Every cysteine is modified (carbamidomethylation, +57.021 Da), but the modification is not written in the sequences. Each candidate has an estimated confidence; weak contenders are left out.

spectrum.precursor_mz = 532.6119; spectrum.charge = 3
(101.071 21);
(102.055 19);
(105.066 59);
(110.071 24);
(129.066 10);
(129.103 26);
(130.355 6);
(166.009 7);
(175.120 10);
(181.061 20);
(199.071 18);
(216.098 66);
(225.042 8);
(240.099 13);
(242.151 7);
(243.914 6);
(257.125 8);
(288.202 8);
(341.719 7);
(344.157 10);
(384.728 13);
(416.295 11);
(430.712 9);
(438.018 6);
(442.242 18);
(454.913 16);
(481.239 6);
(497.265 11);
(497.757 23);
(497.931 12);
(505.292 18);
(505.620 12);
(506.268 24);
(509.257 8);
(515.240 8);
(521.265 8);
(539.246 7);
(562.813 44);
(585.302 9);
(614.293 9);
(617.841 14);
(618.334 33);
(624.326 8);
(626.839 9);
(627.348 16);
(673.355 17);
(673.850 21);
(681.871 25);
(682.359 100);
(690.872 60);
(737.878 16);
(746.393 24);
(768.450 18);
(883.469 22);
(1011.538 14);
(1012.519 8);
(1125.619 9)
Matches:
  SQQQLQDSHQKIR | 99%
Modifications: none
Monoisotopic mass: 1594.8176 Da
Error: -2.3 ppm
Matched intensity: 62%
Neutral mass: 1594.814 Da
Residues whose order the peaks leave open: S1-Q2, S8-Q10
Matched peaks: 101.071 (imm. Q), 110.071 (imm. H), 175.120 (y1), 199.071 (b2-NH3), 216.098 (b2), 242.151 (int. QL), 257.125 (int. QQ), 288.202 (y2), 344.157 (b3), 384.728 (y6++), 416.295 (y3), 442.242 (y7++), 497.265 (y8-H2O++), 497.757 (y8-NH3++), 506.268 (y8++), 562.813 (y9++), 585.302 (b5), 617.841 (y10-H2O++), 618.334 (y10-NH3++), 626.839 (y10++), 681.871 (y11-H2O++), 682.359 (y11-NH3++), 690.872 (y11++), 746.393 (y12-NH3++), 768.450 (y6), 883.469 (y7), 1011.538 (y8)

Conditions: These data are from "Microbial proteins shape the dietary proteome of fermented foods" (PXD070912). Sample conditions: material: tempeh; extract: SDS lysate, S-Trap tryptic peptides. Protein cleavage by trypsin. Note that the data were acquired on Orbitrap Exploris 480 with HCD fragmentation.